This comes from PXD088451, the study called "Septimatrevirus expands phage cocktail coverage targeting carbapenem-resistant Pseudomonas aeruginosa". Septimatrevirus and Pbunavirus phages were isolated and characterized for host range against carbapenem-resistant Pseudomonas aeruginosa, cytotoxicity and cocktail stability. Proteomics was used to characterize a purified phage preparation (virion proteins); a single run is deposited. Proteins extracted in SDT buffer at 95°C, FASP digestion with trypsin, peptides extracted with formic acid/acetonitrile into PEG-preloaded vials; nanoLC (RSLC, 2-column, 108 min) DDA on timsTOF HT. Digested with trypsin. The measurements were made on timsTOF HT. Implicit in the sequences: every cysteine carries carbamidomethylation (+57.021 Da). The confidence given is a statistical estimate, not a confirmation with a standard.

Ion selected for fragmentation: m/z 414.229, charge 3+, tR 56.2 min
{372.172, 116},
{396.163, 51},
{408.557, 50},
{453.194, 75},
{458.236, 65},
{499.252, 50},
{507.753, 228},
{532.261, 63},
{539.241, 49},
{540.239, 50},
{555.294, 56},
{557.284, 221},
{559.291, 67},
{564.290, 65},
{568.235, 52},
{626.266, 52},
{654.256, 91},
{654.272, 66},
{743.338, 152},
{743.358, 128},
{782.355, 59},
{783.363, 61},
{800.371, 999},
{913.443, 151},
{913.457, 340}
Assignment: LLTLGGEWHSK, probability 99%
Molecular formula: C57H89N15O16; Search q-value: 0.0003; Residues whose order the peaks leave open: G6-E7, W8-K11
Fragment annotation: 557.284 [y(4)+] | 743.338 [y(6)+] | 372.172 [y(6)++] | 800.371 [y(7)+] | 913.457 [y(8)+] | 507.753 [y(9)++] | 564.290 [y(10)++] | 782.355 [y(7)-H2O+] | 555.294 [y(10)-H2O++] | 408.557 [precursor-NH3+++]